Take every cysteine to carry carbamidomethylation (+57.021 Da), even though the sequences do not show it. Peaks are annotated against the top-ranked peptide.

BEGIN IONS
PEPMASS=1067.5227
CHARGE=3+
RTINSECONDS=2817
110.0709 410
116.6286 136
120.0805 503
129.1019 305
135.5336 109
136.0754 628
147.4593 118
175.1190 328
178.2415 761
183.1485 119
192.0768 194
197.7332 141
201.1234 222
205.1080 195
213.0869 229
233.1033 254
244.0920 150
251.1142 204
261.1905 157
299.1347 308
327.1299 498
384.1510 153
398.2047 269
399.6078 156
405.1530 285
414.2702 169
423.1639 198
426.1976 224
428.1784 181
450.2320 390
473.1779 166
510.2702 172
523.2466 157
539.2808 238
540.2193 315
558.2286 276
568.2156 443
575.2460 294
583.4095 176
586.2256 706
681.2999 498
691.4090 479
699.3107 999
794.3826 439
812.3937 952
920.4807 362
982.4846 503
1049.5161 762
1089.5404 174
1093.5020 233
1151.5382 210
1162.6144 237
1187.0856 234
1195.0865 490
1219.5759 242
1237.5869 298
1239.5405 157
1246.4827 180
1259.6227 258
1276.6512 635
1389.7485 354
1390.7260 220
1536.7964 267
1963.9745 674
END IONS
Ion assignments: y(1) 175.1190, y(4) 450.2320, y(6) 691.4090, y(8) 920.4807, y(9) 1049.5161, y(10) 1162.6144, y(11) 1276.6512, y(13) 1536.7964, y(17) 1963.9745, y(17) 2+ 982.4846, y(21) 2+ 1195.0865, b(2) 251.1142, b(4) 423.1639, b(5) 586.2256, b(6) 699.3107, b(7) 812.3937, b(11) 1237.5869, y(11)-NH3 1259.6227, b(2)-H2O 233.1033, b(4)-H2O 405.1530, b(5)-H2O 568.2156, b(6)-H2O 681.2999, b(7)-H2O 794.3826, b(11)-H2O 1219.5759, a(5) 558.2286, internal IS 201.1234, internal PD 213.0869, internal NE 244.0920, internal PSN 299.1347, internal PDN 327.1299, internal NVPS 398.2047, internal PDNV 426.1976, internal PSNE 428.1784, internal HGDY 473.1779, internal PSNEF 575.2460, imm(H) 110.0709, imm(F) 120.0805, imm(Y) 136.0754
Candidate: [Acetyl]-AHGDYILPDNVPSNEFLNLENDKISTSR
Confidence: 90%
Modifications: acetylation on the N-terminus | Molecular formula: C139H214N38O49 | Precursor mass error: +1.3 ppm | Matched intensity: 73% | Bonds covered: 14 of 27 | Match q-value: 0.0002 | Organism: Prevotella intermedia

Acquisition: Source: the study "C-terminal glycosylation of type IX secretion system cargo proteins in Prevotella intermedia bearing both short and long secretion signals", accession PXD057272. This sample is of Prevotella intermedia ATCC 25611 = DSM 20706 origin. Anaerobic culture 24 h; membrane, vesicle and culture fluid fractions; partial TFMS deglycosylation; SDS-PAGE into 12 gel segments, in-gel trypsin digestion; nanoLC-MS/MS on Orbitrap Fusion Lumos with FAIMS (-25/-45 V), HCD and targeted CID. Recorded for this sample: strain: ATCC 25611; medium: brain-heart infusion and tryptic soy broth with hemin, vitamin K and cysteine; time: 24 h growth. Digestion was done with trypsin. Run on Orbitrap Fusion Lumos.